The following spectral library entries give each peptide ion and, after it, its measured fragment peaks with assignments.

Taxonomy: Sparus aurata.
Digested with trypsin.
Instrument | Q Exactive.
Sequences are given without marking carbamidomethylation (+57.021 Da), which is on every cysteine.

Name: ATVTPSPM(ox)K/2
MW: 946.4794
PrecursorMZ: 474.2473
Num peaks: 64
70.066 12 imm P
72.082 100 imm V
74.061 9 imm T
83.061 4
84.045 5
84.082 8 imm K-NH3
86.097 14
87.312 3
87.314 4
92.613 4
92.616 4
100.076 23
110.061 6
110.506 4
127.087 11
129.103 12 y1-H2O
130.087 5 y1-NH3
144.334 5
145.098 37 a2
147.113 9 y1
155.082 16 b2-H2O
171.113 6 int. TP-CO
173.093 37 b2
173.129 29 int. TV-CO
175.119 6
183.113 5 int. TV-H2O
196.454 5
199.108 5 int. TP
201.124 40 int. TV
209.129 3
211.109 5
226.155 3
230.151 3 y2-CH4SO
245.096 8 int. PM(ox)
254.150 36 b3-H2O
272.161 4 b3
282.893 5
286.140 6 int. TPS
288.147 22 y5(2+)
294.148 5 y2
302.172 4 int. TVT
325.685 5
327.204 16 y3-CH4SO
329.666 5 y6-H2O(2+)
338.672 8 y6(2+)
355.198 5 b4-H2O
373.189 4 y3-H2O
373.209 8 b4
374.669 5
391.177 4
391.202 49 y3
414.236 3 y4-CH4SO
442.017 5
478.235 10 y4
488.218 5
511.289 16 y5-CH4SO
557.276 6 y5-H2O
575.287 51 y5
612.336 18 y6-CH4SO
632.306 3
676.334 32 y6
711.405 12 y7-CH4SO
775.405 14 y7
785.864 4
Estimated probability: 0.99